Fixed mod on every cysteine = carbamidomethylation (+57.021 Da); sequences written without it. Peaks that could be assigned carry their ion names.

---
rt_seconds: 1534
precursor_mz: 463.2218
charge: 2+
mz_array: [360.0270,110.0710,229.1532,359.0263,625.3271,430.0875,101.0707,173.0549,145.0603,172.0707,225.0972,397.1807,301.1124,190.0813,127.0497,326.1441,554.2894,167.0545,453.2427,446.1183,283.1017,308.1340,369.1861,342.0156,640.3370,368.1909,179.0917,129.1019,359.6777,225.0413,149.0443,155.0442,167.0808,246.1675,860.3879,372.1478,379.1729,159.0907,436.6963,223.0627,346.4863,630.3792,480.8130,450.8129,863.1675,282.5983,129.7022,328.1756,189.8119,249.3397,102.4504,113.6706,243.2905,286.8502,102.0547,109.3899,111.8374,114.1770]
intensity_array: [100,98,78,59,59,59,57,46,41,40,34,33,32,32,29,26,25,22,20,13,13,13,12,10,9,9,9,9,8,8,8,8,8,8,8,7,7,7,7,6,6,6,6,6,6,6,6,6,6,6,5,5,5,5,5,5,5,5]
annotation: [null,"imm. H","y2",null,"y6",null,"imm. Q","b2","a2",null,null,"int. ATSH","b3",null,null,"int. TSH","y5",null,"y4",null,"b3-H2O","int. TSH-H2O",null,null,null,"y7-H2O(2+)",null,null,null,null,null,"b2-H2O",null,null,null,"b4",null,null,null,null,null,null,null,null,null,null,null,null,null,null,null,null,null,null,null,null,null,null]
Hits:
1. DGQATSHPL - firm
Modified residues: none
Precursor error: -1.1 ppm
Bond coverage: 5 of 8
Measured neutral mass: 924.429 Da
Peptide ends: one end was not made by the enzyme

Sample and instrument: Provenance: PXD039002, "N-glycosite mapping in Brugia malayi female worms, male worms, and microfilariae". The sample originates from Brugia malayi. Experimental condition: material: whole worms; time: adult female; treatment: PNGase F deglycosylation in 18O water; extract: total tryptic peptides (no enrichment). The proteins were cleaved with trypsin. Instrument: Q Exactive, HCD.